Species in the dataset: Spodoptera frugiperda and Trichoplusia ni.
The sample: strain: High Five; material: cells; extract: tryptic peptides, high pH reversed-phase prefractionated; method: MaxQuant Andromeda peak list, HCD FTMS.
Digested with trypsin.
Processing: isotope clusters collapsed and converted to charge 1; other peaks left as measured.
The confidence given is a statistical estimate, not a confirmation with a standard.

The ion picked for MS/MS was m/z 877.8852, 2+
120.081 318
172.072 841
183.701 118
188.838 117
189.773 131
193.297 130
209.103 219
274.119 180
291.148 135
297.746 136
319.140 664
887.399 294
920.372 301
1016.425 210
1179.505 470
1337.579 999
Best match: GNFVGTYESC(cam)STSAFK (confidence 0.90)
Mods: carbamidomethylation on C10
Formula: C76H111N19O27S
Calculated mass: 1753.7618 Da
Precursor mass error: -3.4 ppm
Backbone bonds with an ion: 6 of 15
Residues whose order the peaks leave open: G1-N2, G5-T6, S9-K16
Fragment assignments: 120.081 (immonium F) | 172.072 (b2) | 291.148 (a3) | 319.140 (b3) | 887.399 (y8) | 1016.425 (y9) | 1179.505 (y10) | 1337.579 (y12)